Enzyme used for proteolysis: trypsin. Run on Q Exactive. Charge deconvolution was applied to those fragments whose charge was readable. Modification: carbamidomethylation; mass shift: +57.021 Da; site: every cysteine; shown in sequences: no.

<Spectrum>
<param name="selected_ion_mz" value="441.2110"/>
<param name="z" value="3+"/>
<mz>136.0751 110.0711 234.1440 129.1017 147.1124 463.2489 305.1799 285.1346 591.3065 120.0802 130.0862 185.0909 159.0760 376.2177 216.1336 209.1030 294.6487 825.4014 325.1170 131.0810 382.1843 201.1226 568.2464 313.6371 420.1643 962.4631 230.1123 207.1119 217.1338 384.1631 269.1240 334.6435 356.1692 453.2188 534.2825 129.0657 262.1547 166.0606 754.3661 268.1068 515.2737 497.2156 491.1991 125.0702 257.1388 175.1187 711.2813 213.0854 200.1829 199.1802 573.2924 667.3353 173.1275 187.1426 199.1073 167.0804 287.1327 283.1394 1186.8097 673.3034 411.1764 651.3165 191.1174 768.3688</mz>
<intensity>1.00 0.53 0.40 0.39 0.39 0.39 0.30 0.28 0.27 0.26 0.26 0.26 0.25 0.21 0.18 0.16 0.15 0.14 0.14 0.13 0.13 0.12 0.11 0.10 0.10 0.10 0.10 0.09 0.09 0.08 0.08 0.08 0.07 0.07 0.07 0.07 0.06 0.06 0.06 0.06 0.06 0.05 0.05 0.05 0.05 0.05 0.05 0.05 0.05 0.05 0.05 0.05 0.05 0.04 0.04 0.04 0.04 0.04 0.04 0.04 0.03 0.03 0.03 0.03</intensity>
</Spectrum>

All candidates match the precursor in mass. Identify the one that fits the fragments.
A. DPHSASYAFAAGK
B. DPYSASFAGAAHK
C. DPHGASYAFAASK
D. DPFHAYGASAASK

Candidate D. Matches (b and y ions) = 2 for A, 2 for B, 5 for C and 13 for D.

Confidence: 0.99
What each peak is:
| m/z | ion |
|---|---|
| 110.0711 | imm. H |
| 120.0802 | imm. F |
| 129.0657 | int. GA |
| 129.1017 | y1-H2O |
| 130.0862 | y1-NH3 |
| 131.0810 | int. AS-CO |
| 136.0751 | imm. Y |
| 147.1124 | y1 |
| 159.0760 | int. AS |
| 185.0909 | a2 |
| 209.1030 | int. HA |
| 213.0854 | b2 |
| 216.1336 | y2-H2O |
| 230.1123 | int. ASA |
| 234.1440 | y2 |
| 257.1388 | int. FH-CO |
| 285.1346 | int. FH |
| 287.1327 | int. GASA |
| 305.1799 | y3 |
| 356.1692 | int. FHA |
| 376.2177 | y4 |
| 382.1843 | int. PFH |
| 453.2188 | int. PFHA |
| 463.2489 | y5 |
| 497.2156 | b4 |
| 534.2825 | y6 |
| 568.2464 | b5 |
| 573.2924 | y7-H2O |
| 591.3065 | y7 |
| 673.3034 | int. PFHAYG |
| 754.3661 | y8 |
| 825.4014 | y9 |
| 962.4631 | y10 |